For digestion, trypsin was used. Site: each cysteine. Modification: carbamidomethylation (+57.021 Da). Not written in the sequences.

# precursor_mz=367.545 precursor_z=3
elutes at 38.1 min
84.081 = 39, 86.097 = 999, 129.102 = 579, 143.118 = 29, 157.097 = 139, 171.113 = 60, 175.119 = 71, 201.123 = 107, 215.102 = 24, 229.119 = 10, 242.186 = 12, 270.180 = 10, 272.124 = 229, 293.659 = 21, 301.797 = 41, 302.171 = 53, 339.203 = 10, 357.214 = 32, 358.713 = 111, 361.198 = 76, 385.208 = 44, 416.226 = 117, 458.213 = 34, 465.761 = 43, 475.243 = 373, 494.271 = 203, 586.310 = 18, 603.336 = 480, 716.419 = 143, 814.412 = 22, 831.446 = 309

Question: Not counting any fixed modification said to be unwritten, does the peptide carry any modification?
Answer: No, none.

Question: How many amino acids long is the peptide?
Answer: The peptide is 9 residues long.

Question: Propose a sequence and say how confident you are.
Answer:
1) LGVDIKNWR (0.99)

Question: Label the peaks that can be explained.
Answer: 84.081 imm. K-NH3, 86.097 imm. L/I, 129.102 internal-GV-CO, 143.118 a2, 157.097 internal-GV, 171.113 b2, 175.119 y1, 201.123 internal-DI-CO, 215.102 internal-VD, 229.119 internal-DI, 242.186 a3, 270.180 b3, 272.124 internal-GVD, 293.659 y4-NH3++, 302.171 y4++, 357.214 a4, 358.713 y5++, 361.198 y2, 385.208 b4, 416.226 y6++, 458.213 y3-NH3, 465.761 y7++, 475.243 y3, 494.271 y8++, 586.310 y4-NH3, 603.336 y4, 716.419 y5, 831.446 y6

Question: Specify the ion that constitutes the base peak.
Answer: Peak m/z 86.097 -> imm. L/I: the immonium ion of leucine or isoleucine.

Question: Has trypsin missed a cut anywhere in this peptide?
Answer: 1 missed, following K6.

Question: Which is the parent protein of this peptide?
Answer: FAS1 domain-containing protein (SMACR_01367, A0A8S8ZUV7), residues 480 to 488.